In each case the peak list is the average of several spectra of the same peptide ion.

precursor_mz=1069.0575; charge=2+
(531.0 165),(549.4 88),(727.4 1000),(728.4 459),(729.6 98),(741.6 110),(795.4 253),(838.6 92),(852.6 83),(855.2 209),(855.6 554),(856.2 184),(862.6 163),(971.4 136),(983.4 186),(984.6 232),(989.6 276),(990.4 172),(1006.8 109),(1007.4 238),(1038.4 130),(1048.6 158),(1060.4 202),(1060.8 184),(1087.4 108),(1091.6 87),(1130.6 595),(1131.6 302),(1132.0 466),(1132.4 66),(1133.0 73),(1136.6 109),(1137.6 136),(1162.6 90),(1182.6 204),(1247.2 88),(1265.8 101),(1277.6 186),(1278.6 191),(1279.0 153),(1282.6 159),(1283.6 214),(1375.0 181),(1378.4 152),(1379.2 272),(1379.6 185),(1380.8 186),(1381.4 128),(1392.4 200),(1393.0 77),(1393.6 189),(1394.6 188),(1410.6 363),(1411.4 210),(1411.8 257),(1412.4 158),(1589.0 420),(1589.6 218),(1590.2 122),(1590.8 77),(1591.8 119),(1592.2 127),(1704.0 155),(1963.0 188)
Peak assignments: y_6 at 727.4, y_7 at 855.6, y_8 at 983.4, y_9 at 1130.6, y_10 at 1277.6, y_13 at 1589.0, y_14 at 1704.0, y_14^2 at 852.6, b_6 at 549.4, b_10 at 1007.4, b_12 at 1282.6, b_13 at 1410.6, b_18 at 1963.0, b_6-H2O at 531.0, b_11-H2O at 1136.6, y_6 M+1 at 728.4, y_9 M+1 at 1131.6, b_13 M+1 at 1411.4
Call: AGGTFDPITFFQQPQTILR
Confidence in the match: 0.99
Molecular formula: C99H149N25O28
Explained intensity: 42%

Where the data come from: The sample material stems from Danio rerio. The spectra were recorded with CID fragmentation. Fragment masses are of low resolution, good to about 0.5 m/z.